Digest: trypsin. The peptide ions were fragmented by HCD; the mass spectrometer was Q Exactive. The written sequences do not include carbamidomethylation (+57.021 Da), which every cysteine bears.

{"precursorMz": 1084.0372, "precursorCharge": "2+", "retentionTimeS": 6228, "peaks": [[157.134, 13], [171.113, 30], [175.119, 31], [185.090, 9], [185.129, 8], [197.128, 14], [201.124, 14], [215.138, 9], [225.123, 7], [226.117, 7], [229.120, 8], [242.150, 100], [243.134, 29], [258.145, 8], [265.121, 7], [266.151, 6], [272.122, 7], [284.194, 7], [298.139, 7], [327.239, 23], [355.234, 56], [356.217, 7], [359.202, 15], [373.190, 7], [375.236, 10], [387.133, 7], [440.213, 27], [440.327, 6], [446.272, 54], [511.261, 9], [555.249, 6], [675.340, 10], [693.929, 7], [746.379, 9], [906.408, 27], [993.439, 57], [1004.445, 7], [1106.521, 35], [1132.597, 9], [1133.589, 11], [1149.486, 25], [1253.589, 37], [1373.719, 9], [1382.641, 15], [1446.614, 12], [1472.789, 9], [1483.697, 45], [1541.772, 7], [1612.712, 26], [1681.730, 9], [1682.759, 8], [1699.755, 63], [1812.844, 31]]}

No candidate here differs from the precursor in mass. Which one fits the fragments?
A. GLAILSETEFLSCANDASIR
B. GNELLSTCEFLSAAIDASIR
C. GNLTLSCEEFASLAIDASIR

Answer: A

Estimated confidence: 0.99
Peak identities:
m/z 242.150: b3
m/z 1699.755: y15
m/z 993.439: y9
m/z 355.234: b4
m/z 446.272: y4
m/z 1483.697: y13
m/z 1253.589: y11
m/z 1106.521: y10
m/z 175.119: y1
m/z 1812.844: y16
m/z 171.113: b2
m/z 906.408: y8
m/z 1612.712: y14
m/z 327.239: a4
m/z 1382.641: y12
m/z 201.124: int. LS
m/z 157.134: int. LA-CO
m/z 675.340: y6
m/z 375.236: y3
m/z 746.379: y7
m/z 1681.730: y15-H2O
m/z 185.129: int. LA